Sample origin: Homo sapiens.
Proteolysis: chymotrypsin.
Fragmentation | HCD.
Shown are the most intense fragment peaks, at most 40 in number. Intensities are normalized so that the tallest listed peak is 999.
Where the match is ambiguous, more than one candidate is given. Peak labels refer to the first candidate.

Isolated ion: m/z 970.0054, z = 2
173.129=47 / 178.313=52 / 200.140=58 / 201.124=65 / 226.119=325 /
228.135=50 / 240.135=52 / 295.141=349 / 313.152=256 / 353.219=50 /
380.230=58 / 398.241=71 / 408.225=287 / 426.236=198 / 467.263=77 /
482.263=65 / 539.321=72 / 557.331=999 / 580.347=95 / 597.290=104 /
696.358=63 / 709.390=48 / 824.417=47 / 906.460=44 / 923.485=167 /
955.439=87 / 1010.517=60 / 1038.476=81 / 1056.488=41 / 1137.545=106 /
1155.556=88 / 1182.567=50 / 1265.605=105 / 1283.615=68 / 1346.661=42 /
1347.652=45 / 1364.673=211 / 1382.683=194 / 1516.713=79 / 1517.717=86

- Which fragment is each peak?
  557.331	y5
228.135	b2
467.263	b5
580.347	b6
709.390	b7
824.417	b8
923.485	b9
1010.517	b10
1182.567	b12
1283.615	b13
1382.683	b14
539.321	y5-H2O
906.460	b9-NH3
1265.605	b13-H2O
1364.673	b14-H2O
200.140	a2
173.129	TV-CO internal
201.124	TV internal
226.119	PQ internal
240.135	PAA internal
295.141	PQS-H2O internal
313.152	PQS internal
353.219	LPAA internal
426.236	TVPQ internal
482.263	PAAIE internal
597.290	PAAIED internal

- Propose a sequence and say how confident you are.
    NLPAAIEDVSGDTVPQSIL | 99%

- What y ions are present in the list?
  y5.

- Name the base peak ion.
  At m/z 557.331: y5, corresponding to the last 5 residues (PQSIL), charge 1+.

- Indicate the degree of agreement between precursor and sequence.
  theoretical_mz=970.0046; error=+0.9 ppm.